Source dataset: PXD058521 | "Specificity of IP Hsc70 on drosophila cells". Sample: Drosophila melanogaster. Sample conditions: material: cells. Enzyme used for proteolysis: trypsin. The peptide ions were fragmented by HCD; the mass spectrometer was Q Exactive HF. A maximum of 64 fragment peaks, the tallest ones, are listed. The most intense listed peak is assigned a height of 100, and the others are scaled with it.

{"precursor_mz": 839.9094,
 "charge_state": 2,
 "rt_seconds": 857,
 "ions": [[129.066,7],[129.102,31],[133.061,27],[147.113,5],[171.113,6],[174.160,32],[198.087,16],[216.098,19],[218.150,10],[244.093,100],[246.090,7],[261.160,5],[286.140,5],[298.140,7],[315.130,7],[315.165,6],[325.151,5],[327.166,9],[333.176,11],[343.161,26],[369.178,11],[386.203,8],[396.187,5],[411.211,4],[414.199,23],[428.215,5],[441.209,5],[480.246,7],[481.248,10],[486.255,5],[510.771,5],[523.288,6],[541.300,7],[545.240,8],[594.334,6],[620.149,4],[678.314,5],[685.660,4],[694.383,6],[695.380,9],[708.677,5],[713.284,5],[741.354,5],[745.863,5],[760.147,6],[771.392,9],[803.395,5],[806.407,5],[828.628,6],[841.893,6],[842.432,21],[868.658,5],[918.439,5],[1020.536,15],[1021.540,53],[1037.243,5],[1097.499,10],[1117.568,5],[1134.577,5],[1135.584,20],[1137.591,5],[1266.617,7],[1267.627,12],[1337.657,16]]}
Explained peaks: 147.113 = y1 +K | 218.150 = y2 +A | 333.176 = y3 +D | 480.246 = y4 +F | 694.383 = y6 +TI | 1020.536 = y9 +PTQ | 510.771 = y9 2+ | 1134.577 = y10 +N | 244.093 = b2 +N(deam)Q | 343.161 = b3 +V | 414.199 = b4 +A | 545.240 = b5 +M | 129.102 = y1-H2O | 325.151 = b3-H2O | 396.187 = b4-H2O | 216.098 = a2 | 315.165 = a3 | 386.203 = a4 | 327.166 = PTQ internal | 428.215 = PTQT internal | 441.209 = NPTQ internal | 541.300 = PTQTI internal
Candidate sequences:
1) N(deam)QVAMNPTQTIFDAK 90%
2) NQ(deam)VAMNPTQTIFDAK 10%
The doubt is over which residue is modified.
Molecular formula: C72H115N19O25S; Precursor mass error: +0.6 ppm; Share of listed intensity explained: 44%; Backbone bonds with an ion: 10 of 14; Precursor neutral mass: 1677.804 Da